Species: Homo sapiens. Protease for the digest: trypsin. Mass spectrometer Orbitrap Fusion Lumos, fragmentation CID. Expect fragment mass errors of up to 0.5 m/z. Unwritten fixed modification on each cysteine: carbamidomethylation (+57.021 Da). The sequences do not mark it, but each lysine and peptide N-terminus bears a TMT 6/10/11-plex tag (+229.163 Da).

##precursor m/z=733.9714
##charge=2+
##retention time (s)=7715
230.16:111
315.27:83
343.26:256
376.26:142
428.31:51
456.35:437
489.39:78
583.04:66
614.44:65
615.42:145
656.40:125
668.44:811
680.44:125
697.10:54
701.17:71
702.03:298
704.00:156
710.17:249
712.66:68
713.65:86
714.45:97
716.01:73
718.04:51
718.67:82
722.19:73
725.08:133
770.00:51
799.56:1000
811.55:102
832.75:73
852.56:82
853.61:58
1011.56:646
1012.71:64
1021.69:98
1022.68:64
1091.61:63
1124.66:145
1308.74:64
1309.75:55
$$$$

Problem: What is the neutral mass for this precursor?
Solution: Applying (m/z − 1.00728) × 2 yields 1465.928 Da.

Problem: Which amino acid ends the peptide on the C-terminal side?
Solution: Lysine, symbol K.

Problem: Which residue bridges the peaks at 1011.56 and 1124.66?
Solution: Measured gap 113.10 versus residue mass 113.08: a match to leucine or isoleucine (L/I).

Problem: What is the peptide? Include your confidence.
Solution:
1. IIPDPNVIK (high, 99%)

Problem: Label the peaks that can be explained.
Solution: a1+ at 315.27 | b1+ at 343.26 | y1+ at 376.26 | a2+ at 428.31 | b2+ at 456.35 | y2+ at 489.39 | b4+ at 668.44 | precursor-H2O++ at 725.08 | y5+ at 799.56 | y7+ at 1011.56 | y7+ iso1 at 1012.71 | b8+ at 1091.61 | y8+ at 1124.66

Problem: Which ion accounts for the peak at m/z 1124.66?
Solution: That peak, m/z 1124.66, is y8+: the last 8 residues (IPDPNVIK), charge 1+.

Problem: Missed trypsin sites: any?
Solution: None were missed.